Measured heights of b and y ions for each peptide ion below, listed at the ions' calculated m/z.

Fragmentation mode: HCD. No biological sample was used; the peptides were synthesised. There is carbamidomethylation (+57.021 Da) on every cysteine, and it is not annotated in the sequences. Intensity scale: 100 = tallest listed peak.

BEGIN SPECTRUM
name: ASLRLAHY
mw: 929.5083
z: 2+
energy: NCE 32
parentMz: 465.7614
# m/z,Relative intensity [%],label
159.08,3,b2
182.08,18,y1
319.14,24,y2
375.22,28,b7 2+
386.73,4,y6 2+
390.18,4,y3
428.26,14,b4
430.24,9,y7 2+
503.26,3,y4
541.35,16,b5
612.38,100,b6
659.36,5,y5
749.44,26,b7
772.45,8,y6
859.48,8,y7
END SPECTRUM

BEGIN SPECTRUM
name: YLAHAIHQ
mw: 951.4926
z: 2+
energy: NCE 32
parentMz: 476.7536
# m/z,Relative intensity [%],label
147.08,73,y1
277.15,55,b2
284.14,100,y2
303.16,55,y5 2+
338.68,42,y6 2+
348.19,5,b3
395.22,34,y7 2+
397.22,26,y3
403.72,8,b7 2+
468.26,44,y4
485.25,15,b4
556.29,38,b5
605.32,45,y5
669.37,33,b6
676.35,89,y6
789.44,13,y7
END SPECTRUM

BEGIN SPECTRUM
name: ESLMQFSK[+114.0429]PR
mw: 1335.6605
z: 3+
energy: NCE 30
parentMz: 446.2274
# m/z,Relative intensity [%],label
136.59,4,y2 2+
175.12,16,y1
217.08,5,b2
257.66,5,y3 2+
272.17,100,y2
301.17,10,y4 2+
330.17,10,b3
374.71,13,y5 2+
438.74,4,y6 2+
461.21,3,b4
504.26,9,y7 2+
514.31,30,y3
560.80,1,y8 2+
589.27,3,b5
601.34,88,y4
736.33,2,b6
748.41,79,y5
876.47,22,y6
1007.51,3,y7
END SPECTRUM

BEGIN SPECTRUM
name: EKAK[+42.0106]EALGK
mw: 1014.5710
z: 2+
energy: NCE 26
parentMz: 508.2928
# m/z,Relative intensity [%],label
147.11,2,y1
204.13,7,y2
317.22,2,y3
329.18,1,b3
388.26,3,y4
443.77,5,y8 2+
499.29,100,b4
517.30,3,y5
687.40,3,y6
758.44,12,y7
812.45,1,b7
869.47,1,b8
END SPECTRUM

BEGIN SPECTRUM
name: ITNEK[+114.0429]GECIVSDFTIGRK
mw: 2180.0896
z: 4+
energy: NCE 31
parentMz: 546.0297
# m/z,Relative intensity [%],label
147.11,13,y1
215.14,56,b2
237.16,4,y4 2+
287.69,7,y5 2+
329.18,3,b3
360.24,34,y3
361.22,27,y6 2+
418.73,11,y7 2+
432.56,10,y11 3+
443.72,6,b7 2+
458.22,8,b4
462.25,67,y8 2+
473.32,36,y4
511.79,89,y9 2+
523.73,7,b8 2+
568.33,34,y10 2+
574.37,51,y5
618.31,12,y15 3+
648.34,61,y11 2+
656.33,32,y16 3+
679.00,4,b17 3+
690.01,37,y17 3+
700.36,8,b5
712.86,16,y12 2+
721.44,39,y6
741.37,91,y13 2+
757.38,5,b6
836.46,31,y7
862.44,27,y14 2+
886.43,5,b7
923.49,100,y8
926.96,19,y15 2+
1022.56,34,y9
1046.46,14,b8
END SPECTRUM

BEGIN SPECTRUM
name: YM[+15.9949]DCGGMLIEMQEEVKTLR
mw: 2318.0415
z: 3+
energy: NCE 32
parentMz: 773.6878
# m/z,Relative intensity [%],label
175.12,59,y1
311.11,30,b2
389.25,36,y3
426.13,29,b3
501.78,14,y8 2+
517.35,30,y4
567.30,16,y9 2+
616.41,29,y5
631.82,23,y10 2+
688.37,27,y11 2+
744.91,14,y12 2+
810.43,20,y13 2+
838.94,14,y14 2+
867.45,41,y15 2+
874.50,54,y7
947.47,12,y16 2+
1002.56,79,y8
1004.98,36,y17 2+
1133.60,79,y9
1262.64,100,y10
1375.72,54,y11
1488.81,21,y12
END SPECTRUM

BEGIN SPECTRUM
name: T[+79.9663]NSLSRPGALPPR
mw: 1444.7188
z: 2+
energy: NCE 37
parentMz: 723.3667
# m/z,Relative intensity [%],label
175.12,9,y1
272.17,3,y2
369.22,19,y3
482.31,2,y4
532.32,3,y10 2+
553.35,2,y5
575.84,4,y11 2+
610.37,3,y6
632.86,100,y12 2+
707.42,40,y7
END SPECTRUM

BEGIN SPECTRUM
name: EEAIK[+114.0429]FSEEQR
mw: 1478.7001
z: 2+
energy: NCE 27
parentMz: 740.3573
# m/z,Relative intensity [%],label
175.12,6,y1
259.09,12,b2
303.18,12,y2
330.13,36,b3
432.22,10,y3
443.21,8,b4
519.25,30,y7 2+
561.26,11,y4
575.80,27,y8 2+
611.31,25,y9 2+
648.29,49,y5
675.84,3,y10 2+
685.35,10,b5
795.36,100,y6
832.42,4,b6
919.45,1,b7
1037.50,70,y7
1048.49,1,b8
1150.59,13,y8
1177.54,1,b9
1221.62,10,y9
END SPECTRUM

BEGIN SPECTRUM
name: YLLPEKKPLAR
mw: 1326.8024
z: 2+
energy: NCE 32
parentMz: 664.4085
# m/z,Relative intensity [%],label
175.12,8,y1
277.15,70,b2
356.75,4,y6 2+
390.24,5,b3
421.27,3,y7 2+
456.29,19,y4
469.79,100,y8 2+
526.33,38,y9 2+
582.88,2,y10 2+
584.39,14,y5
712.48,17,y6
841.53,8,y7
938.58,94,y8
END SPECTRUM

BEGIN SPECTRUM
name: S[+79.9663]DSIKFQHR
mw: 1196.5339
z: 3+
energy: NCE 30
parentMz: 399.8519
# m/z,Relative intensity [%],label
156.59,8,y2 2+
175.12,67,y1
294.16,20,y4 2+
312.18,76,y2
358.20,55,y5 2+
414.75,26,y6 2+
440.24,63,y3
458.26,27,y7 2+
515.78,5,y8 2+
587.30,100,y4
715.40,34,y5
END SPECTRUM